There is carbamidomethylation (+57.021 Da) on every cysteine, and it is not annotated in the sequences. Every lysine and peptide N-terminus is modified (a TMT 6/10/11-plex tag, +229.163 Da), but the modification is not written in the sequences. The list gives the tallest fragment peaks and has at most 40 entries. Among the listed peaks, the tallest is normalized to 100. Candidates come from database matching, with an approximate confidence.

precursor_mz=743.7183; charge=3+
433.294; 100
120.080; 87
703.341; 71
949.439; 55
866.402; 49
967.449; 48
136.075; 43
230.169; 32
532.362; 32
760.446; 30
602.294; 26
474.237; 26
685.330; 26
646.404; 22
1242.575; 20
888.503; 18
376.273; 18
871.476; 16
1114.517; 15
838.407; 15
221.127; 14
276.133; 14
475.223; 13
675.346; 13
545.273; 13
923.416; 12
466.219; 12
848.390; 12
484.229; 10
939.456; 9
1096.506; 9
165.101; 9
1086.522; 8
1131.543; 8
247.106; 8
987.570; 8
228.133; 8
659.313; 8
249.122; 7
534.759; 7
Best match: EDAGTYTFQVQNNVGK
Reliability: 99%
Mods: only the fixed ones
Molecular formula: C92[13C]8H155N23[15N]2O32
Theoretical neutral mass: 2228.1479 Da
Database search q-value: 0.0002
Observed mass: 2228.133 Da
Stretches of unproven order: E1-D2
Fragment ions: imm(F) 120.080, imm(Y) 136.075, TF-28 internal 221.127, QV internal 228.133, cleaved tag 230.169, TF internal 249.122, FQ internal 276.133, y1 376.273, y2 433.294, b2 474.237, y3 532.362, b3 545.273, b4 602.294, y4 646.404, a5 675.346, b5-18 685.330, b5 703.341, y5 760.446, a6 838.407, b6-18 848.390, b6 866.402, y6-17 871.476, y6 888.503, a7 939.456, b7-18 949.439, b7 967.449, y7 987.570, a8 1086.522, b8-18 1096.506, b8 1114.517, b9 1242.575

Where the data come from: The protein sample was treated with trypsin for digestion. The spectra were recorded with HCD fragmentation.